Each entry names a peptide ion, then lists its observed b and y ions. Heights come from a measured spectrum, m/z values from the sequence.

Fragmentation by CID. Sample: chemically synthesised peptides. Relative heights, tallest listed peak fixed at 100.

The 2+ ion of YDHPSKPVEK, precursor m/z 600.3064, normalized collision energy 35
276.1554	2	y2
279.0975	1	b2
344.2054	1	y6++
375.2238	1	y3
392.7318	9	y7++
416.1565	40	b3
461.2613	100	y8++
462.7323	2	b8++
472.2766	39	y4
513.2092	3	b4
518.7747	8	y9++
527.2536	10	b9++
687.4036	9	y6
728.3362	5	b6
784.4564	85	y7
921.5153	2	y8
924.4574	4	b8
1053.5000	9	b9

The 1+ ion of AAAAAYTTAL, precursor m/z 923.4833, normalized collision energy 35
356.1928	2	b5
519.2562	12	b6
568.2977	5	y5
620.3038	12	b7
639.3348	2	y6
710.3719	2	y7
721.3515	38	b8
781.4091	2	y8
792.3887	100	b9
852.4462	2	y9

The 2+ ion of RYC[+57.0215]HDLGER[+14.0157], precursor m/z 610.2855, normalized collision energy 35
189.1346	7	y1
366.6477	3	b5++
375.1987	2	y3
423.1898	2	b6++
450.7032	2	y7++
451.7005	2	b7++
480.2024	6	b3
488.2827	100	y4
516.2218	18	b8++
532.2349	11	y8++
603.3097	4	y5
617.2613	3	b4
732.2882	99	b5
740.3686	4	y6
845.3723	8	b6
900.3992	2	y7
902.3937	5	b7
1031.4364	29	b8
1063.4625	9	y8

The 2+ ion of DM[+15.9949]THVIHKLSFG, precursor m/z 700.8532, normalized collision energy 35
223.1077	4	y2
263.0696	2	b2
310.1397	6	y3
344.6925	2	y6++
357.1680	6	b6++
364.1173	4	b3
401.2345	2	y7++
423.2238	6	y4
425.6974	5	b7++
450.7687	6	y8++
489.7449	9	b8++
501.1762	16	b4
519.2982	11	y9++
546.2869	27	b9++
551.3188	24	y5
569.8220	47	y10++
589.8030	42	b10++
600.2446	26	b5
643.3397	100	y11++
663.3372	72	b11++
688.3777	24	y6
713.3287	14	b6
801.4617	22	y7
850.3876	18	b7
900.5302	8	y8
978.4825	12	b8
1037.5891	4	y9
1091.5667	5	b9
1138.6367	2	y10
1178.5986	1	b10

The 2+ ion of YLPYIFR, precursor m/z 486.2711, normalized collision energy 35
277.1547	40	b2
322.1874	1	y2
348.1974	86	y5++
598.3348	1	y4
650.3548	1	b5
695.3875	100	y5

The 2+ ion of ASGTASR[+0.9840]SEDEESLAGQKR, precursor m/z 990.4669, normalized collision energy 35
303.2139	2	y2
388.1827	3	b5
431.2725	2	y3
475.2147	3	b6
488.2939	12	y4
559.3311	13	y5
632.2998	1	b7
672.4152	6	y6
674.8206	4	y12++
753.3632	1	y13++
759.4471	23	y7
775.3343	5	b16++
796.8792	5	y14++
832.3977	3	y15++
848.3745	1	b9
882.9216	2	y16++
888.4897	14	y8
903.4110	5	b18++
911.4323	6	y17++
954.9483	4	y18++
963.4014	12	b10
1017.5323	48	y9
1092.4440	1	b11
1132.5593	17	y10
1221.4866	2	b12
1261.6019	10	y11
1348.6339	100	y12
1421.6027	1	b14
1492.6398	2	b15
1505.7190	2	y13
1549.6613	3	b16
1592.7511	2	y14
1805.8148	2	b18

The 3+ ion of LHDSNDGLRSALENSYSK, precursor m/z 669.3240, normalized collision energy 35
234.1448	5	y2
251.1503	12	b2
366.1772	3	b3
504.7465	1	b9++
577.7936	1	y10++
583.7811	2	b11++
598.2831	3	y5
640.3231	2	b12++
662.8464	11	y12++
682.2791	5	b6
704.8444	2	b13++
720.3599	1	y13++
727.3257	1	y6
777.3813	2	y14++
805.3819	2	b15++
820.8973	18	y15++
840.4098	2	y7
878.4108	100	y16++
930.4296	2	b17++
946.9403	3	y17++

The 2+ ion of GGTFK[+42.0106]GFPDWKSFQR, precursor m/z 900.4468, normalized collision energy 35
450.2459	4	y3
483.7432	2	y7++
533.2719	3	b5
537.2780	21	y4
590.2933	2	b6
605.8038	2	y9++
632.3115	1	b11++
634.3146	1	y10++
665.3729	11	y5
719.3673	46	y11++
737.3617	9	b7
749.3617	1	b13++
792.9016	7	y12++
813.3910	3	b14++
834.4145	6	b8
843.4254	8	y13++
851.4523	53	y6
871.9361	10	y14++
949.4414	11	b9
966.4792	6	y7
1063.5320	100	y8
1135.5208	6	b10
1210.6003	18	y9
1263.6157	5	b11
1267.6218	53	y10
1350.6477	2	b12
1437.7274	7	y11
1497.7162	3	b13
1625.7747	4	b14